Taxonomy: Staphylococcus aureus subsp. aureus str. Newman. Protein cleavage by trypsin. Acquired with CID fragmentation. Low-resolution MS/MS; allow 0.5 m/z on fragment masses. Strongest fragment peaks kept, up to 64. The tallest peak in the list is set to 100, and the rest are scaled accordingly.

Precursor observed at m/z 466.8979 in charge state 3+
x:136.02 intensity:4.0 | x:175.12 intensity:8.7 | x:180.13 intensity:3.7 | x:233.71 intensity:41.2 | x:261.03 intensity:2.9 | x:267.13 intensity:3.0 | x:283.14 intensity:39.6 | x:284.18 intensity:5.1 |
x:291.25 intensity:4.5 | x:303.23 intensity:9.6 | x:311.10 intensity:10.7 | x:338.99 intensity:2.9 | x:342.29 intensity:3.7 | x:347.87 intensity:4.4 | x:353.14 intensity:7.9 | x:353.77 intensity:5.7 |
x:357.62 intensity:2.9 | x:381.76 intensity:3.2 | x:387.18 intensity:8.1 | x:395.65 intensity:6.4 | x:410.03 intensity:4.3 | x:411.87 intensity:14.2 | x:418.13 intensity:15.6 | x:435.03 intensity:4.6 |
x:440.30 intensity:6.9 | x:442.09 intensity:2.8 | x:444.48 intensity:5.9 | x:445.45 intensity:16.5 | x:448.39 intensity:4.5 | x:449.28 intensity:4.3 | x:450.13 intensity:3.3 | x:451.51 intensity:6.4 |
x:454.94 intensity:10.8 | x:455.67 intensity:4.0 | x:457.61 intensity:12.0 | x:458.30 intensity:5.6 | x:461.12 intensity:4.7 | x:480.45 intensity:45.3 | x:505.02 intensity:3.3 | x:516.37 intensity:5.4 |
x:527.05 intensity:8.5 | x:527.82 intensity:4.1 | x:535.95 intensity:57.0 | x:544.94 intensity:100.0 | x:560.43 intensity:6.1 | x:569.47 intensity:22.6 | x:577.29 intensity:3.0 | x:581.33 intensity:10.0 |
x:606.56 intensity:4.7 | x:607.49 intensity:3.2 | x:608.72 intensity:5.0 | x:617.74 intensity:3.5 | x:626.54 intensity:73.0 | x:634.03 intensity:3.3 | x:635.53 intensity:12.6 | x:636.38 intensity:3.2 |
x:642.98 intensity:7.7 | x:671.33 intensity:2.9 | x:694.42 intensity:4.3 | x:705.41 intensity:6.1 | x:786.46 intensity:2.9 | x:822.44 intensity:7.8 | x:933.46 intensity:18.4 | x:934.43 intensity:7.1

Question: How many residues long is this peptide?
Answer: Residue count: 11.

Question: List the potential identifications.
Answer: FYEHGALDYKR - 0.99

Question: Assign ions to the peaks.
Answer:
136.02 → Imm-Y
175.12 → y1
233.71 → y3(2+)
283.14 → a2
303.23 → y2
311.10 → b2
347.87 → y5(2+)
353.14 → b6(2+)
411.87 → y7(2+)
418.13 → y10(3+)
440.30 → b3
480.45 → y8(2+)
535.95 → y9-H2O(2+)
544.94 → y9(2+)
577.29 → b4
581.33 → y4
626.54 → y10(2+)
694.42 → y5
705.41 → b6
822.44 → y7
933.46 → b8
934.43 → b8 13C

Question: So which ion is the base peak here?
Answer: m/z 544.94 is labelled y9(2+), which refers to the last 9 residues (EHGALDYKR), charge 2+.